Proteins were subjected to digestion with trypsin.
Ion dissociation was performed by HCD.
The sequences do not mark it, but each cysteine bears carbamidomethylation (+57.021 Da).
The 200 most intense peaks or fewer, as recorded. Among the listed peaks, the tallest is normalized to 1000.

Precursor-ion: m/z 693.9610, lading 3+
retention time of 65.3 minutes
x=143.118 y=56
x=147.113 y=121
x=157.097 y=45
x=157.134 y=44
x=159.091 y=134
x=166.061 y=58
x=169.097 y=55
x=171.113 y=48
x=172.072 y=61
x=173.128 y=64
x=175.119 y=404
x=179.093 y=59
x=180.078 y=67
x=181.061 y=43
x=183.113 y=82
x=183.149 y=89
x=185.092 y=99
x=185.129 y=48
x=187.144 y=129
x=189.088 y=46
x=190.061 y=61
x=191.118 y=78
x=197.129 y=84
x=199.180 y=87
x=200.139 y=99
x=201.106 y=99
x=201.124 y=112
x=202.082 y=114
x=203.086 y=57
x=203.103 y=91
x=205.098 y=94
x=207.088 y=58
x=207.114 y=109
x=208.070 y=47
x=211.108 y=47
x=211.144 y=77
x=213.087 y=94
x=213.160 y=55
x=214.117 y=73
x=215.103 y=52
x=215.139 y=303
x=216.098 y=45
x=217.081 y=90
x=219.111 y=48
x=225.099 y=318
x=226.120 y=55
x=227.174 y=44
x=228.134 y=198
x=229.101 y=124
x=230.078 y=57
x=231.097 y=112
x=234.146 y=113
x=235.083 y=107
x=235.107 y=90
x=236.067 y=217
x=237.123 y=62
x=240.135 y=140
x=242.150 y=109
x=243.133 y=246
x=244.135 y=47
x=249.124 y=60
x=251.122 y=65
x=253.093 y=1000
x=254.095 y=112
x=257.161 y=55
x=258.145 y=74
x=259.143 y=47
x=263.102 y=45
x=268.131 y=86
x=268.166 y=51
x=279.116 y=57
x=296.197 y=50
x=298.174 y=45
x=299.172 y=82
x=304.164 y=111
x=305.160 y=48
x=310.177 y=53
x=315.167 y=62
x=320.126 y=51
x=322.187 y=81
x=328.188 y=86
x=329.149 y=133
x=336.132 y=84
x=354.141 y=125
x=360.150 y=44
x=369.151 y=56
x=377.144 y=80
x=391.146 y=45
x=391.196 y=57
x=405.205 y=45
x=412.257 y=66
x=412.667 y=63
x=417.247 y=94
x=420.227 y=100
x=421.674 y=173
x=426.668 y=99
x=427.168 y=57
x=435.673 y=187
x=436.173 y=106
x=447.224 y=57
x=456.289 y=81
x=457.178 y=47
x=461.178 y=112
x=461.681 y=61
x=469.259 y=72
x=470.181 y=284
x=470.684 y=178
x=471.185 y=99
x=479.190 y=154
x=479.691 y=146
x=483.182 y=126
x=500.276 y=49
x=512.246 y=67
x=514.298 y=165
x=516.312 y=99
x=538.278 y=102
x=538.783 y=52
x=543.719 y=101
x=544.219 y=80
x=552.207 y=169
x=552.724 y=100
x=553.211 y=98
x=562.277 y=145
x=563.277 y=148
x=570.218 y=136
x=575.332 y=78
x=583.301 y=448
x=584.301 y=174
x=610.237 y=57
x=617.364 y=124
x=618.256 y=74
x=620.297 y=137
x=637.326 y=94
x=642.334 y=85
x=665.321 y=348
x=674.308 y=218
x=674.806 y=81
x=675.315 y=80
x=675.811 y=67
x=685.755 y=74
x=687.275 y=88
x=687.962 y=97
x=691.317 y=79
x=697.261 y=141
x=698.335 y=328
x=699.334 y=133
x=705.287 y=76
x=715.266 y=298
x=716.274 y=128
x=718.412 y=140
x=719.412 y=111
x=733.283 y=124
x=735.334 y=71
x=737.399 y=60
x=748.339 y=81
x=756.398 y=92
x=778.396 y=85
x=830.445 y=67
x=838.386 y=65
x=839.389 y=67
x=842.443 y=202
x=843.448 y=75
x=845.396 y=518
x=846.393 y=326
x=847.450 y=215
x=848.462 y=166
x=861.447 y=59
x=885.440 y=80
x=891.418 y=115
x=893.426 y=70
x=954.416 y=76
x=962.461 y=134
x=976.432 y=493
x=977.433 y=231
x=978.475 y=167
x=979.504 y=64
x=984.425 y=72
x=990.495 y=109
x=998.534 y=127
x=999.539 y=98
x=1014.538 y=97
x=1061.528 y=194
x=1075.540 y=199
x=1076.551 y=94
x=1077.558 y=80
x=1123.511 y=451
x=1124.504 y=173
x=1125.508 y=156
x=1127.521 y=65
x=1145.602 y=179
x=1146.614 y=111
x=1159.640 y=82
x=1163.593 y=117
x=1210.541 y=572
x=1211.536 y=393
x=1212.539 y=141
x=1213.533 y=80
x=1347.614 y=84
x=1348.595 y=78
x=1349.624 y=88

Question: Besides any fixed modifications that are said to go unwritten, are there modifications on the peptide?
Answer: No, none.

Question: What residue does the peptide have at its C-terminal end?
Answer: Arginine (R)

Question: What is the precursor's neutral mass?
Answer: M = (m/z − 1.00728) × 3 = 2078.861 Da.

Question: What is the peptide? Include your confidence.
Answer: DHTESYHSFMFDNFFR, probability 99%

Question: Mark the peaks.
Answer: 253.093 (b2), 1210.541 (y9), 845.396 (y6), 976.432 (y7), 1123.511 (y8), 583.301 (y4), 175.119 (y1), 1211.536 (y9 M+1), 698.335 (y5), 846.393 (y6 M+1), 225.099 (a2), 715.266 (b6-H2O), 470.181 (b8-H2O 2+), 977.433 (y7 M+1), 674.308 (y10 2+), 435.673 (b7 2+), 470.684 (b8-H2O 2+ M+1), 584.301 (y4 M+1), 552.207 (b5-H2O), 479.190 (b8 2+), 479.691 (b8 2+ M+1), 1212.539 (y9 M+2), 570.218 (b5), 699.334 (y5 M+1), 716.274 (b6-H2O M+1), 483.182 (b4), 354.141 (b3), 733.283 (b6), 202.082 (int. DN-CO), 231.097 (int. TE), 254.095 (b2 M+1), 207.114 (int. SF-CO), 235.083 (b2-H2O), 436.173 (b7 2+ M+1), 543.719 (b9-H2O 2+), 552.724 (b9 2+), 471.185 (b8-H2O 2+ M+2), 426.668 (b7-H2O 2+), 553.211 (b5-H2O M+1), 687.962 (prec-H2O 3+), 213.087 (int. TE-H2O), 203.103 (int. TE-CO), 235.107 (int. SF), 217.081 (int. ES), 336.132 (b3-H2O), 1347.614 (y10), 674.806 (y10 2+ M+1), 322.187 (y2), 544.219 (b9-H2O 2+ M+1), 377.144 (int. FDN), 1213.533 (y9 M+3), 705.287 (a6), 618.256 (b10 2+), 469.259 (y3), 251.122 (int. FM-CO), 427.168 (b7-H2O 2+ M+1), 230.078 (int. DN), 279.116 (int. FM), 305.160 (y2-NH3), 189.088 (int. ES-CO), 263.102 (int. FD)

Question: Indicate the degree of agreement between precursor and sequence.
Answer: +1.5 ppm, based on a calculated m/z of 693.9600.

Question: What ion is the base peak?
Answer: The ion observed at m/z 253.093 is b2. It represents the first 2 residues (DH), charge 1+.

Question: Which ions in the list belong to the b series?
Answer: b2, b3, b4, b5, b6, b7, b8, b9 and b10.

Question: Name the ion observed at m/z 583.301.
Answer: Assignment for m/z 583.301: y4, i.e. the last 4 residues (NFFR), charge 1+.